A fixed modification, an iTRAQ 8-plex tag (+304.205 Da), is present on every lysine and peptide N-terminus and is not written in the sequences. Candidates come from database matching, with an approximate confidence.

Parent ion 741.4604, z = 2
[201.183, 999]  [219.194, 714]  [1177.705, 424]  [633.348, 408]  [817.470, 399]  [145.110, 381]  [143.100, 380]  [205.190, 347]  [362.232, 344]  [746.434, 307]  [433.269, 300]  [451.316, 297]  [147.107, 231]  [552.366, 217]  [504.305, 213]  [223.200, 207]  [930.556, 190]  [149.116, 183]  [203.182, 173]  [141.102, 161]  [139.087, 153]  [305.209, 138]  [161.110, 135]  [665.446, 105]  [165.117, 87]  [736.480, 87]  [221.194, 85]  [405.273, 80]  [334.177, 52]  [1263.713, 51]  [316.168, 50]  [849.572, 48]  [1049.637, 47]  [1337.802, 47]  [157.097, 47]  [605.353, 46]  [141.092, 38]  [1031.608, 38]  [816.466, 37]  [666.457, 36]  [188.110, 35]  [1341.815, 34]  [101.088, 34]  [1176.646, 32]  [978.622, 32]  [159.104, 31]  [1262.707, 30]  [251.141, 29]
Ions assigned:
451.316  y1
552.366  y2
665.446  y3
736.480  y4
849.572  y5
978.622  y6
1049.637  y7
362.232  b1
433.269  b2
504.305  b3
633.348  b4
746.434  b5
817.470  b6
930.556  b7
1031.608  b8
405.273  a2
605.353  a4
305.209  whole tag
Candidate: GAAELALTK (confidence 0.99)
PTMs: only the fixed ones
Error: -0.8 ppm
Intensity explained: 39%
Bonds covered: 8 of 8
Species: Acanthochromis polyacanthus

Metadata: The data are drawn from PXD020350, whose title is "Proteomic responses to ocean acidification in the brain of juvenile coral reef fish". Sample source (organism): Acanthochromis polyacanthus. Digestion enzyme: trypsin. The data come from Q Exactive HF.